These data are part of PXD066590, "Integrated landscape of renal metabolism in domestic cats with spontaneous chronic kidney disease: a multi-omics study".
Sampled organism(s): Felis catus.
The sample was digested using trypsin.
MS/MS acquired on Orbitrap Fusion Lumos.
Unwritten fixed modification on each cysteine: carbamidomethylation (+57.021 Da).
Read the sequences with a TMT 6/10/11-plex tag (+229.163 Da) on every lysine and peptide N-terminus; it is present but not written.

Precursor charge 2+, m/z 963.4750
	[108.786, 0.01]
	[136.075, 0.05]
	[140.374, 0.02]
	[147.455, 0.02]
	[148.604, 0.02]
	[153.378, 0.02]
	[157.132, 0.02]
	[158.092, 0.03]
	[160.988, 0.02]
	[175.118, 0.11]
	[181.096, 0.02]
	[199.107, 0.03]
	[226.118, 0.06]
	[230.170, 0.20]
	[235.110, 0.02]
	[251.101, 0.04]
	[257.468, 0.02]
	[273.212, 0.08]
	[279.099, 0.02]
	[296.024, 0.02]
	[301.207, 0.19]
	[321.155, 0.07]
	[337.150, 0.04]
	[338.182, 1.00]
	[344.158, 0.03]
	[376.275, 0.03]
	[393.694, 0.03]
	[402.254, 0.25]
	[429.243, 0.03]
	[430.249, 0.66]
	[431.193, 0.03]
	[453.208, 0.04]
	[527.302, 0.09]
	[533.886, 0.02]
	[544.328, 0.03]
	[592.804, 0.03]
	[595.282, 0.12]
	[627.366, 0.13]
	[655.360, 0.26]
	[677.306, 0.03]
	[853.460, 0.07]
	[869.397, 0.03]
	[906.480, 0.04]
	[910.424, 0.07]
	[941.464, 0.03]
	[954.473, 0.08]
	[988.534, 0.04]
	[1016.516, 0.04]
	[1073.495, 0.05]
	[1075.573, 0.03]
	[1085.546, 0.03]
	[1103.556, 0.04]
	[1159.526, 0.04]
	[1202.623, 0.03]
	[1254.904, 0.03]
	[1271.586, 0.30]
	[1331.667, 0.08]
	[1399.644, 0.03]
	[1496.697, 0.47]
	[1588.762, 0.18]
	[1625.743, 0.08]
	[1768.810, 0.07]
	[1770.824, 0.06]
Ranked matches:
1. AEPQPTYSVEAADYR (0.99)
Formula: C82[13C]4H129N20[15N]O29
Theoretical neutral mass: 1924.9370 Da
Matched intensity: 86%
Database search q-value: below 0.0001
Protein match: SH3 domain-containing protein (CTTN, A0ABI8AHJ4)
Taxon: Felis catus
Ion assignments: {"136.075": "immonium Y", "158.092": "y1-NH3", "175.118": "y1", "181.096": "int PT-H2O", "199.107": "int PT", "226.118": "int PQ", "230.170": "tag ion", "251.101": "int YS", "273.212": "a1", "279.099": "int DY", "301.207": "b1", "321.155": "y2-NH3", "338.182": "y2", "402.254": "a2", "430.249": "b2", "453.208": "y3", "527.302": "b3", "595.282": "y5", "627.366": "a4", "655.360": "b4", "853.460": "b6", "910.424": "y8", "954.473": "prec-H2O^2", "988.534": "a7", "1016.516": "b7", "1073.495": "y9", "1085.546": "b8-H2O", "1103.556": "b8", "1202.623": "b9", "1271.586": "y11", "1331.667": "b10", "1399.644": "y12", "1496.697": "y13", "1588.762": "b13", "1625.743": "y14"}